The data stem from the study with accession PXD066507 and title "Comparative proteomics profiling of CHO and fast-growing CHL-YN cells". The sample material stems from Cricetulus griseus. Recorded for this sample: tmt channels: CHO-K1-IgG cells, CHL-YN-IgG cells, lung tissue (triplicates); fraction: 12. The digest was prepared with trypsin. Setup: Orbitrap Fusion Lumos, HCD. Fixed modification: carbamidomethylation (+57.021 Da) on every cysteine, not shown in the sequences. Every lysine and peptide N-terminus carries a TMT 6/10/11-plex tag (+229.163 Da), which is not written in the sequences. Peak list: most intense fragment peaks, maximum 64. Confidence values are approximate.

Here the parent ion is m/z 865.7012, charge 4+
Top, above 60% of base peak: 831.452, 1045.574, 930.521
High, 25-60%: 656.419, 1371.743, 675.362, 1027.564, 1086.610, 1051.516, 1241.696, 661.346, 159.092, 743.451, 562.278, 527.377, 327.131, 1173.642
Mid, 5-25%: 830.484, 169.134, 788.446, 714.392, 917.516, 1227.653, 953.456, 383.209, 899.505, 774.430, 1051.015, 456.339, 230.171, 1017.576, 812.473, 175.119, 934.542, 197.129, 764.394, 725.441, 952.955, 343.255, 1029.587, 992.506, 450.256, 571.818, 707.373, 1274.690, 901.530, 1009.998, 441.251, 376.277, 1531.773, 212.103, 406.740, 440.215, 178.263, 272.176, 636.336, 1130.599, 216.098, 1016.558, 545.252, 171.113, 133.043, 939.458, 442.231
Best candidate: ILAESSSQPVWLTATDCPTSGVVGLVNCLR
Reliability: 99%
Modified residues: only the fixed ones; Chemical formula: C147[13C]4H248N39[15N]O48S2; Mass error: +0.5 ppm; Cleavages seen: 21 of 29; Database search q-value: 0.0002
Annotation: y1 at 175.12, y4 at 562.28, y5 at 661.35, y6 at 774.43, y7 at 831.45, y8 at 930.52, y9 at 1029.59, y10 at 1086.61, y11 at 1173.64, y12 at 1274.69, y13 at 1371.74, y14 at 1531.77, b1 at 343.26, b2 at 456.34, b3 at 527.38, b4 at 656.42, b5 at 743.45, b6 at 830.48, b7 at 917.52, b8 at 1045.57, b10 at 1241.70, y4-NH3 at 545.25, b5-H2O at 725.44, b6-H2O at 812.47, b7-H2O at 899.51, b8-H2O at 1027.56, a8 at 1017.58, PV-CO internal at 169.13, GL internal at 171.11, PV internal at 197.13, SQ internal at 216.10, PVW internal at 383.21, PTSGV internal at 442.23, C(cam) immonium at 133.04, W immonium at 159.09, intact tag at 230.17